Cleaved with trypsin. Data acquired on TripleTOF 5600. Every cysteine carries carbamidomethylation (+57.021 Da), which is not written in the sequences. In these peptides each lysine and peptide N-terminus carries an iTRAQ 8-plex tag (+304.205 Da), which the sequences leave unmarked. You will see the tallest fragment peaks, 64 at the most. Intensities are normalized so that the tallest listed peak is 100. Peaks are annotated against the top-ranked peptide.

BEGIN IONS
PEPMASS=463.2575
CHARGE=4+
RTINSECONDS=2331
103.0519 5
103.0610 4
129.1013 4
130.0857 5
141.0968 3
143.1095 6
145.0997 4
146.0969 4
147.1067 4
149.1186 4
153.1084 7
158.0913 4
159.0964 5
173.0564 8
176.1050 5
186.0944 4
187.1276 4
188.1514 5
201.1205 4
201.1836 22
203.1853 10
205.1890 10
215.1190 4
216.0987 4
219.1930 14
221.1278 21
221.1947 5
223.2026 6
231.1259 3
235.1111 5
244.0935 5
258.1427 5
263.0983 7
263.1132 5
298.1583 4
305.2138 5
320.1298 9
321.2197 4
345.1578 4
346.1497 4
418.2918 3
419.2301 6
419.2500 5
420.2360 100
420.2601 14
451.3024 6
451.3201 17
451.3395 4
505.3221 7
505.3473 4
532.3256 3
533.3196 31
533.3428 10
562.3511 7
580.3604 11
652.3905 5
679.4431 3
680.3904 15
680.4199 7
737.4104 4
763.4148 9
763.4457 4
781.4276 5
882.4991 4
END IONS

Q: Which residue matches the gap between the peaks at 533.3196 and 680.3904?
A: The two peaks differ by 147.0708; this matches phenylalanine (F), residue mass 147.0684.

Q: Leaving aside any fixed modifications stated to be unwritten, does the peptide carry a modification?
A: No, there is none to report.

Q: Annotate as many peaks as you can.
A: 244.0935 is internal-DGA, 305.2138 is whole tag, 420.2360 is b1, 451.3201 is y1, 505.3221 is a2, 533.3196 is b2, 562.3511 is y2-H2O, 580.3604 is y2, 652.3905 is a3, 680.3904 is b3, 763.4148 is b4-H2O, 781.4276 is b4

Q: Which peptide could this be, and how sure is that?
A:
1. DIFTFDGAVEK: 99%

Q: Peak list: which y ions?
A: y1 and y2.